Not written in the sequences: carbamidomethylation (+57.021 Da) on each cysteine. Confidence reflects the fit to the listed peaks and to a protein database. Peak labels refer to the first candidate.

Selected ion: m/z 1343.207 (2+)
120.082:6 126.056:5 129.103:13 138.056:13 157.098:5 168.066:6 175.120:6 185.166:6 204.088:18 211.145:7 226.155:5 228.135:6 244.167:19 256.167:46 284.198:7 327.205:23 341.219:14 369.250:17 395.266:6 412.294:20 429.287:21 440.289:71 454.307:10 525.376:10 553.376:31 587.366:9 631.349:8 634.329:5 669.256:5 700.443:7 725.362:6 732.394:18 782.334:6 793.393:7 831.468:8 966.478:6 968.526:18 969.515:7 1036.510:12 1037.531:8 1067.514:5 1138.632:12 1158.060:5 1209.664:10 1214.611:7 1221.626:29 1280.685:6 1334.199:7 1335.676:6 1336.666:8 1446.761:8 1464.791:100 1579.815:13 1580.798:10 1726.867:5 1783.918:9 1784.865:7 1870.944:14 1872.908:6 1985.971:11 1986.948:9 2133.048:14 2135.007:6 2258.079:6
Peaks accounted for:
244.167	y2
429.287	y4
631.349	y6
732.394	y7
831.468	y8
968.526	y9
1138.632	y11
1209.664	y12
1464.791	y15
1579.815	y16
1726.867	y17
1783.918	y18
1870.944	y19
1985.971	y20
2133.048	y21
157.098	b2
256.167	b3
369.250	b4
440.289	b5
553.376	b6
700.443	b7
1221.626	b12
226.155	y2-H2O
1446.761	y15-H2O
129.103	a2
412.294	a5
525.376	a6
1334.199	parent-H2O++
284.198	internal VIA
120.082	imm F
Best candidate: GVVIAIFDSGFDPSAAGLHVTSDGKPK
Reliability: 99%
Modified residues: none; Formula: C121H189N31O38; Matched intensity: 67%; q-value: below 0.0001; Residues whose order the peaks leave open: G1-V2, P13-A15, G17-L18, S22-D23, G24-K25, P26-K27

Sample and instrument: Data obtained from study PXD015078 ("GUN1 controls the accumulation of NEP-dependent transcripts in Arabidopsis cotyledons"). The biological source of the sample is Arabidopsis thaliana. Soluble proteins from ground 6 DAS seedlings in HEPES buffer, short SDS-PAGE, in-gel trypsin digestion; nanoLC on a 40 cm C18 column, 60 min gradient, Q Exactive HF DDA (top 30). Sample details: strain: Col-0; genotype: wild type; material: seedlings (cotyledons); treatment: lincomycin; time: 6 days after sowing; extract: soluble protein fraction. Cleaved with trypsin.